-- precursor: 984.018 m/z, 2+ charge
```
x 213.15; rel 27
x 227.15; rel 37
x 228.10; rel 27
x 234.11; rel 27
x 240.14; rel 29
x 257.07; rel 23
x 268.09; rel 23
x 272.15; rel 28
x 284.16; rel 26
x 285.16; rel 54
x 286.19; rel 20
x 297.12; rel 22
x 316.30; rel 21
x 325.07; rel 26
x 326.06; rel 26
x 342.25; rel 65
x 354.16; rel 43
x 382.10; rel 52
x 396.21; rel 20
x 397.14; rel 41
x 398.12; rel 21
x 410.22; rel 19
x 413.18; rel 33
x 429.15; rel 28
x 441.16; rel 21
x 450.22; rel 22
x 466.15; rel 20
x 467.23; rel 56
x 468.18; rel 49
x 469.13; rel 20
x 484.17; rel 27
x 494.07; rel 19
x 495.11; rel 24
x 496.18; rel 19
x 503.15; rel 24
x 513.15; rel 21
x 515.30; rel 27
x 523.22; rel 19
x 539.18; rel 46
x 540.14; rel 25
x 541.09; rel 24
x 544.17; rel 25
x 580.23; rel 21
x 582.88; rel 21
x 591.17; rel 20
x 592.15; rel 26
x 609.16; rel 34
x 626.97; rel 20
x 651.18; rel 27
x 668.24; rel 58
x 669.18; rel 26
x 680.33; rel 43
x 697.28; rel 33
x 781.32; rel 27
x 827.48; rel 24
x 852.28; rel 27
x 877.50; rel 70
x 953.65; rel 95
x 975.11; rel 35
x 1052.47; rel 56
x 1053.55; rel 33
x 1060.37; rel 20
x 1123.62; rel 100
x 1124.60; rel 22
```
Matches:
  NGLGGLNAFAVTAIEAAYSK (prob. 99%)
Modified residues: none | Elemental formula: C88H139N23O28 | Monoisotopic mass: 1966.0160 Da | Backbone bonds with an ion: 11 of 19 | Observed mass: 1966.021 Da
Annotated peaks: 234.11 y2; 397.14 y3; 539.18 y5; 668.24 y6; 781.32 y7; 852.28 y8; 1052.47 y10; 1123.62 y11; 285.16 b3; 342.25 b4; 697.28 b8; 450.22 y4-H2O; 268.09 b3-NH3; 325.07 b4-NH3; 382.10 b5-NH3; 495.11 b6-NH3; 609.16 b7-NH3; 680.33 b8-NH3; 257.07 a3; 484.17 a6; 975.11 prec-H2O^2; 669.18 y6 isotope; 1053.55 y10 isotope; 1124.60 y11 isotope

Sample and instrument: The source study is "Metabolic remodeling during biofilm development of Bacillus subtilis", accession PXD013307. The material is from Bacillus subtilis subsp. subtilis NCIB 3610 = ATCC 6051 = DSM 10. Sample conditions: strain: NCIB 3610; material: pellicle biofilm cells; time: 32 h. Cleaved with trypsin. Spectra were acquired by HCD fragmentation. The fragment scans are low resolution (about ±0.5 m/z).